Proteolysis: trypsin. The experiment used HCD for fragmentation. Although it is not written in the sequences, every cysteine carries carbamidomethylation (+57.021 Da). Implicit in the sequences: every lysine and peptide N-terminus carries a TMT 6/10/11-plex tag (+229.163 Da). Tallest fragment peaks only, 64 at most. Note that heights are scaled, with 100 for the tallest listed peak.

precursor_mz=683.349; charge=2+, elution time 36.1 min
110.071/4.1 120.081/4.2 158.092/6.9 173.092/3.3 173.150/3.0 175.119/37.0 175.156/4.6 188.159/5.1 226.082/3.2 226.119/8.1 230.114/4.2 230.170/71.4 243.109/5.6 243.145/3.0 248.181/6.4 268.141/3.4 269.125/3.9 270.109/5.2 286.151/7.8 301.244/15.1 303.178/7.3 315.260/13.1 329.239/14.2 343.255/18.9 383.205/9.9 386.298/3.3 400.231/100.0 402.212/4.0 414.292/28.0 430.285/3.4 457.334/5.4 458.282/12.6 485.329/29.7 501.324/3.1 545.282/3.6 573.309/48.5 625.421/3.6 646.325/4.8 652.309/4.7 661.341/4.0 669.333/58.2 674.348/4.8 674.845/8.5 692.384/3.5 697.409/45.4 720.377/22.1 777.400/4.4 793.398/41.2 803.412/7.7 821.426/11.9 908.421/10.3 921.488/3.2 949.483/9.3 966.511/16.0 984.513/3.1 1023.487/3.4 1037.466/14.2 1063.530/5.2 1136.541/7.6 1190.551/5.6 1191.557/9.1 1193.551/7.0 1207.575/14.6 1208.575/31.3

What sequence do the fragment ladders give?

The neutral mass is 1364.683 Da for the 2+ precursor at m/z 683.349.

y ladder, read from the C-terminal end, beginning with water plus a proton (19.018):
y1 175.119: +156.101 = R
y2 303.178: +128.059 = Q
y4 545.282: +242.104 = a mass that would fit N + Q
y5 646.325: +101.043 = T
y6 793.398: +147.073 = F
y7 908.421: +115.023 = D
y8 1037.466: +129.045 = E
Last y ion to whole peptide (MH+): 328.22 = V with the terminal +229.16

b series, N-terminal end first, starting from the mass of a proton (1.007):
b1 329.239: +328.232 = V with the terminal +229.16
b2 458.282: +129.043 = E
b3 573.309: +115.027 = D
b4 720.377: +147.068 = F
b5 821.426: +101.049 = T
b6 949.483: +128.057 = Q
b7 1063.530: +114.047 = N
The whole peptide (MH+ - H2O) lies 284.15 above the last b ion, matching a mass that would fit Q + R

Sequence matched: VEDFTQNQR (theoretical mass 1364.689 Da).

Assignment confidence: secure
Fragment annotation: 175.12 is y1; 303.18 is y2; 545.28 is y4; 646.33 is y5; 793.40 is y6; 908.42 is y7; 1037.47 is y8; 329.24 is b1; 458.28 is b2; 573.31 is b3; 720.38 is b4; 821.43 is b5; 949.48 is b6; 1063.53 is b7; 158.09 is y1-NH3; 286.15 is y2-NH3; 803.41 is b5-H2O; 301.24 is a1; 430.29 is a2; 692.38 is a4; 921.49 is a6; 674.35 is p-H2O²⁺; 674.85 is p-NH3²⁺; 120.08 is immonium F; 230.17 is cleaved tag
Likely also present: LAAPDPGDPQR/2 at m/z 683.37, with 400.23 is y3; 414.29 is b2; 485.33 is b3; 669.33 is y6; 697.41 is b5; 966.51 is b8; 1023.49 is y10